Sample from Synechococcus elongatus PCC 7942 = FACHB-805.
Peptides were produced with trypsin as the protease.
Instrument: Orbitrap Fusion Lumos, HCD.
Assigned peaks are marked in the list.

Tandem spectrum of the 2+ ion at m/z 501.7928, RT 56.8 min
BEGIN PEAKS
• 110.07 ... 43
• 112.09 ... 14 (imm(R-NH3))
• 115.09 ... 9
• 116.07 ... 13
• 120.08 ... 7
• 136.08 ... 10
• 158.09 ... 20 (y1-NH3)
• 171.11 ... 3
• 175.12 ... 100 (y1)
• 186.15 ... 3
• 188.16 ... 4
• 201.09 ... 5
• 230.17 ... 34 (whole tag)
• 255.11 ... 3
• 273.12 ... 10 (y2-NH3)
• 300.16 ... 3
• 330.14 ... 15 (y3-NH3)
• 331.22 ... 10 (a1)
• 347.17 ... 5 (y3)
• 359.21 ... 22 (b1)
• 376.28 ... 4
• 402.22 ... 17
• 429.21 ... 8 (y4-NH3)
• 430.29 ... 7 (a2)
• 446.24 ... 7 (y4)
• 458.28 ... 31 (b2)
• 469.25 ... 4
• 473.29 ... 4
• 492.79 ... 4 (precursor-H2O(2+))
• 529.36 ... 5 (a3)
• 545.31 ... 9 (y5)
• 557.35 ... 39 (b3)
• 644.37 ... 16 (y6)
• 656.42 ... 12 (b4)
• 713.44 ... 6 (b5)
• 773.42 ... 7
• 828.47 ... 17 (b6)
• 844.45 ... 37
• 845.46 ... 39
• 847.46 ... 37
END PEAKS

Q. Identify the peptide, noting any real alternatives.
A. [TMT6plex]-EVVVGDR - 0.99